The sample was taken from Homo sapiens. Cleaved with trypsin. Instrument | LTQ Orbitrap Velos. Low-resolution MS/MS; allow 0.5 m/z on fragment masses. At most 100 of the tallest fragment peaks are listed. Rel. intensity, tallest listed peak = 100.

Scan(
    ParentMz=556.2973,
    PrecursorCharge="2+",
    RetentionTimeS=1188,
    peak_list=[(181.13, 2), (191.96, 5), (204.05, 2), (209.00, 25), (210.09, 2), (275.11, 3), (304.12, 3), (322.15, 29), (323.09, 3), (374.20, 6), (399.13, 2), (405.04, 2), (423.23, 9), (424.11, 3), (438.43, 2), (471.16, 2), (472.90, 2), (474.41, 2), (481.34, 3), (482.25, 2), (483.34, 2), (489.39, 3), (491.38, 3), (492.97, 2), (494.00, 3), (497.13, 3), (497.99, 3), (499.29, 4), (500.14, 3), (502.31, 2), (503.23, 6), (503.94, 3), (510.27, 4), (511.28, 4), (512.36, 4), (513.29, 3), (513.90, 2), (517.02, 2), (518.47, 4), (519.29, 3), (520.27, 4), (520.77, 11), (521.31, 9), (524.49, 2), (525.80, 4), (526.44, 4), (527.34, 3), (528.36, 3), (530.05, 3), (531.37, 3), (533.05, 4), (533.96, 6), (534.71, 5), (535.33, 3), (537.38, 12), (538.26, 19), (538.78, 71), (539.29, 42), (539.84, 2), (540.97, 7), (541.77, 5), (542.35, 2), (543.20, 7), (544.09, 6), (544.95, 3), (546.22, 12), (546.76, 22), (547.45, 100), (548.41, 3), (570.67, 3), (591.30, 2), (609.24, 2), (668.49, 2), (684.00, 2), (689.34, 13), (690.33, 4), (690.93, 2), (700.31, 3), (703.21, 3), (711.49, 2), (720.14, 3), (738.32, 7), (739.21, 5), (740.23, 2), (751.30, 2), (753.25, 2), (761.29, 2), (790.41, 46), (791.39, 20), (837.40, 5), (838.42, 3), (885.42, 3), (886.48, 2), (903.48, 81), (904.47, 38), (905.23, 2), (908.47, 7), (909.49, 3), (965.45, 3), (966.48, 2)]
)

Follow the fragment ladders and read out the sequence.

Since the precursor at m/z 556.2973 has charge 2+, its neutral mass is 1110.580 Da.

y series, read from the C-terminus, beginning at water plus a proton (19.018):
y2 204.05: +185.03 = possibly A + N, or G + K/Q (order not shown)
y3 275.11: +71.06 = A
y4 374.20: +99.09 = V
y5 503.23: +129.03 = E
y6 689.34: +186.11 = W
y7 790.41: +101.07 = T
y8 903.48: +113.07 = L/I
Last y ion to MH+: 208.11 = possibly A + H (order not shown)

b-ion ladder, read starting at the N-terminus, from a single proton (1.007):
b2 209.00: +207.99 = possibly A + H (order not shown)
b3 322.15: +113.15 = L/I
b4 423.23: +101.08 = T
b5 609.24: +186.01 = W
b6 738.32: +129.08 = E
b7 837.40: +99.08 = V
b8 908.47: +71.07 = A
b9 965.45: +56.98 = G
Subtract the last b ion from the whole peptide (MH+, less water): 128.13 = K/Q

That gives <gap 207.99>LTWEVAG(K/Q); these steps do not settle the rest. Any L could be I.

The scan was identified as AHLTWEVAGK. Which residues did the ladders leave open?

207.99 Da is AH, whose residues add up to 208.096.
Calculated mass 1110.582 Da; observed 1110.580 Da.

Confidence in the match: 99%
Ion assignments: 547.45 = p-H2O++; 903.48 = y8+; 790.41 = y7+; 904.47 = y8+ iso1; 322.15 = b3+; 209.00 = b2+; 791.39 = y7+ iso1; 689.34 = y6+; 520.77 = y9++; 423.23 = b4+; 738.32 = b6+; 908.47 = b8+; 503.23 = y5+; 374.20 = y4+; 837.40 = b7+; 690.33 = y6+ iso1; 909.49 = b8+ iso1; 885.42 = y8-H2O+; 304.12 = b3-H2O+; 838.42 = b7+ iso1; 424.11 = b4+ iso1; 965.45 = b9+; 275.11 = y3+; 609.24 = b5+; 591.30 = b5-H2O+; 966.48 = b9+ iso1; 204.05 = y2+; 181.13 = a2+